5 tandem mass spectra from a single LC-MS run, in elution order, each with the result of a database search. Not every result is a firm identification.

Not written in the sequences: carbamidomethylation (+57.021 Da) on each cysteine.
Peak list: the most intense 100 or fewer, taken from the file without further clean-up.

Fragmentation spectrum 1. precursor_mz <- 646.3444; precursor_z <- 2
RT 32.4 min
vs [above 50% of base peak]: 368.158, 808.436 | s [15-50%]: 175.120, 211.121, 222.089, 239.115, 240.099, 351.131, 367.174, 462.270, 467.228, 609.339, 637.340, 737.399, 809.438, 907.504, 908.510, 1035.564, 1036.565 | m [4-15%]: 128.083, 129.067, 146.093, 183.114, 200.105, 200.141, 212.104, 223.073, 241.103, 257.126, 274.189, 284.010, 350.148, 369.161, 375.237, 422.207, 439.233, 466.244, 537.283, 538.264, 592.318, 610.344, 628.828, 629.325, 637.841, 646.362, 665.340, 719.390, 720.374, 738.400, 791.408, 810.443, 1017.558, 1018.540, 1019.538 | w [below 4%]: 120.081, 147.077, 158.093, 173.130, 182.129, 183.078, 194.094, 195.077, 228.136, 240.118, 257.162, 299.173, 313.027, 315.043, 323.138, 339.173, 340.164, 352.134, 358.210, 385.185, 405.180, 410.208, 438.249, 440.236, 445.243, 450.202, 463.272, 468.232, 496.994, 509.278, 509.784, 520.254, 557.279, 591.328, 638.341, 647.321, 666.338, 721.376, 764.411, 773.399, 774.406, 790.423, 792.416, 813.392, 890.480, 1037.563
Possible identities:
- QQQVAQFSTVR (prob. 0.99)
Ions assigned: [(808.436, "y7"), (368.158, "b3-NH3"), (240.099, "b2-NH3"), (1035.564, "y9"), (809.438, "y7 iso1"), (239.115, "b2-H2O"), (907.504, "y8"), (609.339, "y5"), (737.399, "y6"), (462.270, "y4"), (1036.565, "y9 iso1"), (175.120, "y1"), (467.228, "b4-NH3"), (367.174, "b3-H2O"), (908.510, "y8 iso1"), (637.340, "parent-H2O(2+)"), (369.161, "b3-NH3 iso1"), (738.400, "y6 iso1"), (1018.540, "y9-NH3"), (257.126, "b2"), (637.841, "parent-H2O(2+) iso1"), (466.244, "b4-H2O"), (720.374, "y6-NH3"), (610.344, "y5 iso1"), (375.237, "y3"), (719.390, "y6-H2O"), (1017.558, "y9-H2O"), (537.283, "b5-H2O"), (538.264, "b5-NH3"), (1019.538, "y9-NH3 iso1"), (791.408, "y7-NH3"), (665.340, "b6-H2O"), (810.443, "y7 iso2"), (274.189, "y2"), (200.105, "AQ internal"), (200.141, "QV-CO internal"), (592.318, "y5-NH3"), (241.103, "b2-NH3 iso1"), (1037.563, "y9 iso2"), (638.341, "parent-H2O(2+) iso2"), (468.232, "b4-NH3 iso1"), (158.093, "y1-NH3"), (240.118, "b2-H2O iso1"), (385.185, "b3"), (299.173, "QVA internal"), (463.272, "y4 iso1"), (792.416, "y7-NH3 iso1"), (257.162, "y2-NH3"), (721.376, "y6-NH3 iso1"), (228.136, "QV internal"), (120.081, "imm(F)"), (890.480, "y8-NH3"), (509.278, "y9-H2O(2+)"), (813.392, "b7-NH3"), (790.423, "y7-H2O"), (445.243, "y4-NH3"), (358.210, "y3-NH3"), (591.328, "y5-H2O"), (509.784, "y9-H2O(2+) iso1"), (666.338, "b6-H2O iso1")]

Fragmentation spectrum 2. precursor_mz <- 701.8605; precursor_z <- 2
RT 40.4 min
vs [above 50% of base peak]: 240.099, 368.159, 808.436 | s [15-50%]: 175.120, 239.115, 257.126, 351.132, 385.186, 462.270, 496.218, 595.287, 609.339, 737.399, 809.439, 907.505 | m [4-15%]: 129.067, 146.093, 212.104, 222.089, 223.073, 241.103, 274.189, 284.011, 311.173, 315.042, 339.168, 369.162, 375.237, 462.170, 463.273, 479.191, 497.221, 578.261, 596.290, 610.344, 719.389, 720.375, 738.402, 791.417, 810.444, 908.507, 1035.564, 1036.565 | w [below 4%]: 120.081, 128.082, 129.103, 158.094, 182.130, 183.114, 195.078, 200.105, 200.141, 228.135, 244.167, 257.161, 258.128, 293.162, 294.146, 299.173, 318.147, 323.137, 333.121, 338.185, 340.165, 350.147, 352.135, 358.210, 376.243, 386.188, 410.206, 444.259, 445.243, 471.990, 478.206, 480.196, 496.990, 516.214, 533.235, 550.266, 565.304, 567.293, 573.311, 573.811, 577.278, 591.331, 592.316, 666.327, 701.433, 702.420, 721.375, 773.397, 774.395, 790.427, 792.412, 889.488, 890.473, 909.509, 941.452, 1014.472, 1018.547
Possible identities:
- (pyro)-QQQQVAQFSTVR (prob. 0.99)
Ions assigned: [(808.436, "y7"), (240.099, "b2"), (368.159, "b3"), (496.218, "b4"), (609.339, "y5"), (809.439, "y7 iso1"), (257.126, "QQ internal"), (737.399, "y6"), (907.505, "y8"), (462.270, "y4"), (595.287, "b5"), (175.120, "y1"), (351.132, "b3-NH3"), (385.186, "QQQ internal"), (479.191, "b4-NH3"), (375.237, "y3"), (908.507, "y8 iso1"), (222.089, "b2-H2O"), (738.402, "y6 iso1"), (1035.564, "y9"), (497.221, "b4 iso1"), (610.344, "y5 iso1"), (596.290, "b5 iso1"), (720.375, "y6-NH3"), (369.162, "b3 iso1"), (274.189, "y2"), (212.104, "a2"), (791.417, "y7-NH3"), (223.073, "b2-NH3"), (463.273, "y4 iso1"), (1036.565, "y9 iso1"), (241.103, "b2 iso1"), (719.389, "y6-H2O"), (810.444, "y7 iso2"), (578.261, "b5-NH3"), (790.427, "y7-H2O"), (1018.547, "y9-NH3"), (567.293, "a5"), (478.206, "b4-H2O"), (666.327, "b6"), (577.278, "b5-H2O"), (258.128, "QQ internal iso1"), (573.311, "y10-H2O(2+)"), (158.094, "y1-NH3"), (721.375, "y6-NH3 iso1"), (591.331, "y5-H2O"), (445.243, "y4-NH3"), (200.105, "AQ internal"), (376.243, "y3 iso1"), (941.452, "b8"), (350.147, "b3-H2O"), (257.161, "y2-NH3"), (299.173, "QVA internal"), (228.135, "QV internal"), (592.316, "y5-NH3"), (200.141, "QV-CO internal"), (573.811, "y10-H2O(2+) iso1"), (386.188, "QQQ internal iso1"), (909.509, "y8 iso2"), (480.196, "b4-NH3 iso1"), (340.165, "a3"), (352.135, "b3-NH3 iso1"), (889.488, "y8-H2O"), (890.473, "y8-NH3"), (444.259, "y4-H2O"), (120.081, "imm(F)"), (358.210, "y3-NH3")]

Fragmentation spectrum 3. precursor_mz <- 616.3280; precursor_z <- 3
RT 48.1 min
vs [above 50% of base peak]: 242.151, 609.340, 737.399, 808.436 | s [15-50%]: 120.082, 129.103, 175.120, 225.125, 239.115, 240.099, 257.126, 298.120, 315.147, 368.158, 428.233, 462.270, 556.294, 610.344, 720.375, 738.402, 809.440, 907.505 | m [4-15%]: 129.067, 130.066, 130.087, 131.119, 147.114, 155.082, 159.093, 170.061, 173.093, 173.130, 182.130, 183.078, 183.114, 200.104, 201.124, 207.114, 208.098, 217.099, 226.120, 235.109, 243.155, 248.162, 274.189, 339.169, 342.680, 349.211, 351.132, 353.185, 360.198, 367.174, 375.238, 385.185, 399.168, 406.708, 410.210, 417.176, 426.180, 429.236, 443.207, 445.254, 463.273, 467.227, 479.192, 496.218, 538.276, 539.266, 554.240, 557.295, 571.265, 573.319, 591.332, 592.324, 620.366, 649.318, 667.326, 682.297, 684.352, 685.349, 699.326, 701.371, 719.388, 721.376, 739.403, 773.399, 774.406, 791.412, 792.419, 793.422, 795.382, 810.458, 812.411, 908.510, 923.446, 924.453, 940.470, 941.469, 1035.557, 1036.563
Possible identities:
- LQWQQQQVAQFSTVR (prob. 0.99)
Ions assigned: [(808.436, "y7"), (609.340, "y5"), (242.151, "b2"), (737.399, "y6"), (120.082, "imm(F)"), (462.270, "y4"), (809.440, "y7 iso1"), (907.505, "y8"), (175.120, "y1"), (315.147, "QW internal"), (738.402, "y6 iso1"), (610.344, "y5 iso1"), (428.233, "b3"), (720.375, "y6-NH3"), (257.126, "QQ internal"), (556.294, "b4"), (225.125, "b2-NH3"), (908.510, "y8 iso1"), (159.093, "imm(W)"), (217.099, "FS-H2O internal"), (684.352, "b5"), (375.238, "y3"), (443.207, "QWQ internal"), (719.388, "y6-H2O"), (200.104, "AQ internal"), (1035.557, "y9"), (667.326, "b5-NH3"), (463.273, "y4 iso1"), (940.470, "b7"), (173.130, "TV-CO internal"), (385.185, "QQQ internal"), (923.446, "b7-NH3"), (207.114, "FS-CO internal"), (791.412, "y7-NH3"), (274.189, "y2"), (721.376, "y6-NH3 iso1"), (539.266, "b4-NH3"), (571.265, "QWQQ internal"), (812.411, "b6"), (795.382, "b6-NH3"), (557.295, "b4 iso1"), (1036.563, "y9 iso1"), (685.349, "b5 iso1"), (243.155, "b2 iso1"), (445.254, "y8-H2O(2+)"), (235.109, "FS internal"), (941.469, "b7 iso1"), (183.114, "TV-H2O internal"), (360.198, "y6-H2O(2+)"), (201.124, "TV internal"), (538.276, "b4-H2O"), (701.371, "y12-H2O(2+)"), (429.236, "b3 iso1"), (924.453, "b7-NH3 iso1"), (591.332, "y5-H2O"), (739.403, "y6 iso2")]

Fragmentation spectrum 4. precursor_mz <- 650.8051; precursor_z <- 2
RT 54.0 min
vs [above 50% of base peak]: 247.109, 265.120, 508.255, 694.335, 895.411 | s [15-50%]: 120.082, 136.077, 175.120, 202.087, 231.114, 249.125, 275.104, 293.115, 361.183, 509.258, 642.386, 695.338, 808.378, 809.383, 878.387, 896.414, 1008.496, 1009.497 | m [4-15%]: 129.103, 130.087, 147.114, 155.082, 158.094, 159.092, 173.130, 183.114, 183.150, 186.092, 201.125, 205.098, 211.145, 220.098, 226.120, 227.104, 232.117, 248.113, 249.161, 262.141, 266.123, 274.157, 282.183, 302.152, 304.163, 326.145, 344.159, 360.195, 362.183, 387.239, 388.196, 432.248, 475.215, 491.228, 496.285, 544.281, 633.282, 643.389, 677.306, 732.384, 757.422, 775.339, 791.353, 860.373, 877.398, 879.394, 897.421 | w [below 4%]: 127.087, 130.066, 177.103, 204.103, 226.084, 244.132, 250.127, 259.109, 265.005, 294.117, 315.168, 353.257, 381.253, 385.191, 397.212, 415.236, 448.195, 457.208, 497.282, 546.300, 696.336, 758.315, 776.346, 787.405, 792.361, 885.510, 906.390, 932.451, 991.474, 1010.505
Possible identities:
- EYLSNWFGER (prob. 0.99)
Ions assigned: [(895.411, "y7"), (265.120, "a2"), (508.255, "y4"), (694.335, "y5"), (896.414, "y7 iso1"), (361.183, "y3"), (1008.496, "y8"), (808.378, "y6"), (175.120, "y1"), (136.077, "imm(Y)"), (120.082, "imm(F)"), (293.115, "b2"), (1009.497, "y8 iso1"), (695.338, "y5 iso1"), (275.104, "b2-H2O"), (809.383, "y6 iso1"), (878.387, "y7-NH3"), (509.258, "y4 iso1"), (491.228, "y4-NH3"), (791.353, "y6-NH3"), (201.125, "LS internal"), (266.123, "a2 iso1"), (877.398, "y7-H2O"), (159.092, "imm(W)"), (775.339, "b6-H2O"), (173.130, "LS-CO internal"), (879.394, "y7-NH3 iso1"), (897.421, "y7 iso2"), (158.094, "y1-NH3"), (677.306, "y5-NH3"), (183.114, "LS-H2O internal"), (362.183, "y3 iso1"), (304.163, "y2"), (344.159, "y3-NH3"), (205.098, "FG internal"), (991.474, "y8-NH3"), (792.361, "y6-NH3 iso1"), (315.168, "LSN internal"), (776.346, "b6-H2O iso1"), (1010.505, "y8 iso2"), (294.117, "b2 iso1"), (177.103, "FG-CO internal"), (696.336, "y5 iso2")]

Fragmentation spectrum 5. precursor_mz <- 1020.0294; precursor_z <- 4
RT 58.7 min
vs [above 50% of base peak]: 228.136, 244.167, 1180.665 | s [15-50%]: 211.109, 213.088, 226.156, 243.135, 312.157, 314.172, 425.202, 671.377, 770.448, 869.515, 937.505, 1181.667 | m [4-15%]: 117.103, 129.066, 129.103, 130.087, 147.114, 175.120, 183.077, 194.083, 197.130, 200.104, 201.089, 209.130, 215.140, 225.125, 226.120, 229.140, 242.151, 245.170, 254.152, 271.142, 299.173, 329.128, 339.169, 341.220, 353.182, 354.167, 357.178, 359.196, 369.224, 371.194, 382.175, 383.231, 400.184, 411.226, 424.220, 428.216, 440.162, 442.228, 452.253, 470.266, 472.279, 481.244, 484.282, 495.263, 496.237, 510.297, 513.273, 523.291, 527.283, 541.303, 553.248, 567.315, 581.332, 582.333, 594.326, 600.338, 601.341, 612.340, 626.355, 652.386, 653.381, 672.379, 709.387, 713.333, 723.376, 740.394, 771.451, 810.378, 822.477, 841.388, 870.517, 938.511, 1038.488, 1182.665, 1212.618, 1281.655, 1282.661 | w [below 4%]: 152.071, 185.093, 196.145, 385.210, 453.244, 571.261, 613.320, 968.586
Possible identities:
- GFDPSVPPRTPQEYLRRVQIEAAQ(deam)CPDVVVAQIDPK (prob. 0.30)
- GFDPSVPPRTPQEYLRRVQ(deam)IEAAQCPDVVVAQIDPK (prob. 0.25)
- GFDPSVPPRTPQ(deam)EYLRRVQIEAAQCPDVVVAQIDPK (prob. 0.25)
- GFDPSVPPRTPQEYLRRVQIEAAQCPDVVVAQIDPK as its M+1 isotope (prob. 0.10)
Ions assigned (first sequence): [(244.167, "y2"), (1180.665, "y11"), (671.377, "y6"), (1181.667, "y11 iso1"), (770.448, "y7"), (226.156, "y2-H2O"), (869.515, "y8"), (314.172, "IEA internal"), (312.157, "PDV internal"), (129.103, "y1-H2O"), (341.220, "VQI internal"), (371.194, "QIE internal"), (600.338, "y5"), (359.196, "y3"), (510.297, "PDVVV internal"), (245.170, "y2 iso1"), (353.182, "QIE-H2O internal"), (470.266, "VQIE internal"), (299.173, "VAQ internal"), (130.087, "y1-NH3"), (771.451, "y7 iso1"), (147.114, "y1"), (428.216, "AQID internal"), (1182.665, "y11 iso2"), (411.226, "PDVV internal"), (870.517, "y8 iso1"), (472.279, "y4"), (582.333, "y5-H2O"), (672.379, "y6 iso1"), (357.178, "QID internal"), (581.332, "PDVVVA internal"), (601.341, "y5 iso1"), (968.586, "y9"), (385.210, "IEAA internal")]

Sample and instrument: The sample was taken from Homo sapiens. Note that fragmentation was by HCD.